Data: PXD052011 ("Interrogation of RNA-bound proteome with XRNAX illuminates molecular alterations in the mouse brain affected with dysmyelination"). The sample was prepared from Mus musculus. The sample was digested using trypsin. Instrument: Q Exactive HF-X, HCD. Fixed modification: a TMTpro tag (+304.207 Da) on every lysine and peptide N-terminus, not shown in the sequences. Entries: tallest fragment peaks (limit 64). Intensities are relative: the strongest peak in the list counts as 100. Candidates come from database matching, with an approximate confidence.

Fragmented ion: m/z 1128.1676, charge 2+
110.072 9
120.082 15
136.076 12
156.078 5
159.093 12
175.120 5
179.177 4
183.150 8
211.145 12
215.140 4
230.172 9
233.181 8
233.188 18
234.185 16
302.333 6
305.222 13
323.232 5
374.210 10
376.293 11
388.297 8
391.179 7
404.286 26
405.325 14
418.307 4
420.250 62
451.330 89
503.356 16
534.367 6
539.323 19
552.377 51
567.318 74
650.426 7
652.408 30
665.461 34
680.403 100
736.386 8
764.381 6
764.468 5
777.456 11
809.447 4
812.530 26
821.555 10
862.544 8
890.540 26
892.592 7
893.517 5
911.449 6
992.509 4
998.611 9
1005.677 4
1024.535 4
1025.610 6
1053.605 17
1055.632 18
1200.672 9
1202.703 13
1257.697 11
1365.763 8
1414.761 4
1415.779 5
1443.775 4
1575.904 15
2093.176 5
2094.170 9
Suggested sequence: DFLPLYFGWFLTK, fairly confident, 90%
Mods: only the fixed ones
Monoisotopic mass: 2254.2687 Da
Error: +23.0 ppm
Order not shown by the fragments: none
Matched peaks:
120.082,immonium F
136.076,immonium Y
159.093,immonium W
183.150,internal LP-28
211.145,internal LP
215.140,internal LT
374.210,internal PLY
391.179,internal FGW
420.250,b1
451.330,y1
534.367,y2-18
539.323,a2
552.377,y2
567.318,b2
652.408,a3
665.461,y3
680.403,b3
764.381,internal PLYFGW
777.456,b4
812.530,y4
862.544,a5
890.540,b5
998.611,y5
1025.610,a6
1053.605,b6
1055.632,y6
1200.672,b7
1202.703,y7
1257.697,b8
1365.763,y8
1415.779,a9
1443.775,b9
1575.904,y10